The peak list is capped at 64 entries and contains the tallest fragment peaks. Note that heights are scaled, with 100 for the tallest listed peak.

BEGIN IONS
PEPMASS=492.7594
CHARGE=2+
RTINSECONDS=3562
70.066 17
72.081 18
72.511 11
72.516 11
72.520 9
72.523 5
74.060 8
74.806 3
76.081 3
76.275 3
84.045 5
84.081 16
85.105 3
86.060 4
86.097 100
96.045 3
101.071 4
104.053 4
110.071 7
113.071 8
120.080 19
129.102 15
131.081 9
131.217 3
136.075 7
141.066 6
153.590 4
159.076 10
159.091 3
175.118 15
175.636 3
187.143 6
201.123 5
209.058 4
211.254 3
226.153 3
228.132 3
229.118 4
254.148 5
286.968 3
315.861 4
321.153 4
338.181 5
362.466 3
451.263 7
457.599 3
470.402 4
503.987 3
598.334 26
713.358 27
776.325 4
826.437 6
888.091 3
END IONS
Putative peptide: GTIDFLYR (high)
Modifications: none; Calculated monoisotopic mass: 983.5076 Da; Matched intensity: 56%; Bond coverage: 6 of 7; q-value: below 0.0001; From protein: Trehalose synthase (treT, A0A0K2GH21); Taxon: Nitrospira moscoviensis; Measured neutral mass: 983.504 Da
Peaks accounted for: 175.118 -> y1, 338.181 -> y2, 451.263 -> y3, 598.334 -> y4, 713.358 -> y5, 826.437 -> y6, 159.076 -> b2, 321.153 -> y2-17, 141.066 -> b2-18, 254.148 -> b3-18, 131.081 -> a2, 201.123 -> int. ID-28, 229.118 -> int. ID, 74.060 -> imm. T, 86.097 -> imm. L/I, 120.080 -> imm. F, 136.075 -> imm. Y

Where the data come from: Source species: Nitrospira moscoviensis. Recorded for this sample: run type: fraction series; strain: M-1; genome: NZ_CP011801.1; material: cells; medium: NOB mineral salts medium with nitrite; setting: membrane bioreactor, steady state; extract: soluble protein fraction, high pH reversed-phase fractionated; fraction: high pH fraction 8. The peptides come from proteins digested with trypsin. Analysis was carried out on Q Exactive.